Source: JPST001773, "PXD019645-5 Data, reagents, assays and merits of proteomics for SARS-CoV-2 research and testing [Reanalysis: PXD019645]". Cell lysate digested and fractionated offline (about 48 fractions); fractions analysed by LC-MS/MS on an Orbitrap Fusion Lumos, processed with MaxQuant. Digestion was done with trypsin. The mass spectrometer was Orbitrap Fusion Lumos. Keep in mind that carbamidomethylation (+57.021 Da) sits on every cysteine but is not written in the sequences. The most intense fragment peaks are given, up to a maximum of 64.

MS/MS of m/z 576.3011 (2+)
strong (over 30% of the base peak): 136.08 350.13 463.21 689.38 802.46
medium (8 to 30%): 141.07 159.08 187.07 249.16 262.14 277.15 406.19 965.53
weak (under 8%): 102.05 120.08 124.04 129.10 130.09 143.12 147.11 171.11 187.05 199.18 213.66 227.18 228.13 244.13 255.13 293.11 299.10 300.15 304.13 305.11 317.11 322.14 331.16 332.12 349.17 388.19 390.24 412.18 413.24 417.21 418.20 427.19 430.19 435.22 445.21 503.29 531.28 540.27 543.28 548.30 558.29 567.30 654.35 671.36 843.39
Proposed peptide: GEYILLGGSDK
Confidence: 99%
Could also be: none in contention
Chemical formula: C51H82N12O18 | Bonds covered: 8 of 10 | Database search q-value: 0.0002 | Stretches of unproven order: G1-E2
Annotated peaks: 689.38 (b6) | 136.08 (immonium Y) | 463.21 (b4) | 350.13 (b3) | 802.46 (y8) | 965.53 (y9) | 249.16 (int YI-CO) | 187.07 (b2) | 159.08 (a2) | 277.15 (int YI) | 406.19 (y4) | 262.14 (y2) | 558.29 (b5-H2O) | 349.17 (y3) | 129.10 (y1-H2O) | 435.22 (a4) | 227.18 (int IL) | 199.18 (int IL-CO) | 147.11 (y1) | 390.24 (int YIL) | 445.21 (b4-H2O) | 317.11 (int GGSD) | 388.19 (y4-H2O) | 293.11 (int EY) | 102.05 (immonium E) | 171.11 (int LG) | 332.12 (b3-H2O) | 244.13 (y2-H2O) | 130.09 (y1-NH3) | 228.13 (int LGG) | 567.30 (prec-H2O²⁺) | 322.14 (a3) | 331.16 (y3-H2O) | 143.12 (int LG-CO)